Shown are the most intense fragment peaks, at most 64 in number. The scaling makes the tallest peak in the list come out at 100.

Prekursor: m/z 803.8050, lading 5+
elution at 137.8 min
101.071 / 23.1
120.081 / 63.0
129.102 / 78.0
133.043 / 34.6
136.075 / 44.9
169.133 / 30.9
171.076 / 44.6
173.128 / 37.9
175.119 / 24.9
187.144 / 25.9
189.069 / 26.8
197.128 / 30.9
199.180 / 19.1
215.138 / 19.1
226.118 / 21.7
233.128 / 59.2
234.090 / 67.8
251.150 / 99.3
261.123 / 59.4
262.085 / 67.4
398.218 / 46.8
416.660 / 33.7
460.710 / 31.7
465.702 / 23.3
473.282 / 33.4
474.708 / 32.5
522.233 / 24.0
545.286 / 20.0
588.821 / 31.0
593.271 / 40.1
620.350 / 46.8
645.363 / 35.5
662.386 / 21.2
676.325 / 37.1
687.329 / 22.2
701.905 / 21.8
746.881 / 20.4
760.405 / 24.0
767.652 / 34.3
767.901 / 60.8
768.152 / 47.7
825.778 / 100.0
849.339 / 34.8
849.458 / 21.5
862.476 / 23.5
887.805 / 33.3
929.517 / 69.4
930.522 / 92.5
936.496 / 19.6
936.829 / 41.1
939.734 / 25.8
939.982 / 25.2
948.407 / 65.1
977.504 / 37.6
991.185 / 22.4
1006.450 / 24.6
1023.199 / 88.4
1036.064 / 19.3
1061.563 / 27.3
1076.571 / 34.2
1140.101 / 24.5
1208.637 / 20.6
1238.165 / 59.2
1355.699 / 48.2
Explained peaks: 175.119 y1 +R | 473.282 y4 +GQL | 620.350 y5 +F | 862.476 y7 +EI | 977.504 y8 +D | 1076.571 y9 +V | 1140.101 y19++ | 760.405 y19+++ | 1238.165 y21++ +PV | 825.778 y21+++ | 849.458 y22+++ +A | 936.496 y24+++ +FN | 1023.199 y26+++ +PY | 262.085 b2 +C[Carbamidomethyl]T | 849.339 b7 | 948.407 b8 +V | 474.708 b8++ | 416.660 b7-NH3++ | 465.702 b8-H2O++ | 133.043 a1 | 234.090 a2 | 522.233 int(PYFN) | 593.271 int(PYFNA) | 101.071 imm(Q) | 120.081 imm(F) | 136.075 imm(Y) | 936.829 y24+++ iso1
Peptide: C[Carbamidomethyl]TTDENKVPYFNAPVYLENKEQIGKVDEIFGQLR, highly likely, 90%
Modified residues: carbamidomethylation on C1 | Molecular formula: C179H276N46O57S | Calculated mass: 4013.9833 Da | Share of listed intensity explained: 45% | Cleavages seen: 13 of 33 | Protein match: H/ACA ribonucleoprotein complex subunit 1 (GAR1, Q9NY12) | Location: 88-121

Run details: Taxon: Homo sapiens. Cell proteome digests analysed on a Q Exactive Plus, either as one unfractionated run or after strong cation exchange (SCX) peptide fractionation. The sample: method: strong cation exchange fractionation; extract: strong cation exchange peptide fraction; fraction: SCX fraction X. The proteins had been digested by trypsin. The technique used to fragment the peptides was HCD.